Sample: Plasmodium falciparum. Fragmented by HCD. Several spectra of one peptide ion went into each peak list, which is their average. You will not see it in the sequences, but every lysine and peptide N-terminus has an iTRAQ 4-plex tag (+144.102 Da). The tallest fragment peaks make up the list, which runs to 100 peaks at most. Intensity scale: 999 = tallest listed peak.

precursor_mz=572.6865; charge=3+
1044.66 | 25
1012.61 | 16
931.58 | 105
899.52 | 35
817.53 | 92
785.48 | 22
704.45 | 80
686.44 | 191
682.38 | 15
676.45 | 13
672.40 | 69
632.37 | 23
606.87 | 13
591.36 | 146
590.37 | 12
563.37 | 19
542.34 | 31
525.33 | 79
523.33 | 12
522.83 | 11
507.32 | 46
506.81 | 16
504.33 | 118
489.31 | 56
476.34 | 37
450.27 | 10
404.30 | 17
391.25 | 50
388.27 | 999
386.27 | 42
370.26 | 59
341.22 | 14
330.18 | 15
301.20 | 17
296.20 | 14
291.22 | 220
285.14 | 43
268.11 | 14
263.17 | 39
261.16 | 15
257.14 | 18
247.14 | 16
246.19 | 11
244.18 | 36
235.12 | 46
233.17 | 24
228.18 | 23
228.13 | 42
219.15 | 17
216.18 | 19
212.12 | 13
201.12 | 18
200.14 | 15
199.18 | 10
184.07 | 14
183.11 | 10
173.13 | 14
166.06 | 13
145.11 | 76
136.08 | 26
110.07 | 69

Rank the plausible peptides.
VFLSILNIFHPK
Match confidence: secure

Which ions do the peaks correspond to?
110.07 [Imm-H]; 145.11 [cleaved tag]; 173.13 [LS-CO internal]; 183.11 [LS-H2O internal]; 200.14 [LN-CO internal]; 201.12 [LS internal]; 216.18 [a1]; 228.13 [LN internal]; 233.17 [FL-CO internal]; 235.12 [HP internal]; 244.18 [b1]; 257.14 [FH-CO internal]; 261.16 [FL internal]; 263.17 [y3++]; 285.14 [FH internal]; 291.22 [y1]; 341.22 [ILN internal]; 370.26 [y2-H2O]; 388.27 [y2]; 391.25 [b2]; 450.27 [y6++]; 476.34 [a3]; 504.33 [b3]; 506.81 [y7++]; 507.32 [y3-H2O]; 525.33 [y3]; 563.37 [a4]; 591.36 [b4]; 606.87 [y9++]; 672.40 [y4]; 676.45 [a5]; 686.44 [b5-H2O]; 704.45 [b5]; 785.48 [y5]; 817.53 [b6]; 899.52 [y6]; 931.58 [b7]; 1012.61 [y7]; 1044.66 [b8]

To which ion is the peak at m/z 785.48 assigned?
The annotation at m/z 785.48 is y5, which stands for the last 5 residues (IFHPK), charge 1+.

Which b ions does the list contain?
b1, b2, b3, b4, b5, b6, b7 and b8.

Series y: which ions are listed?
y1, y2, y3, y4, y5, y6, y7 and y9.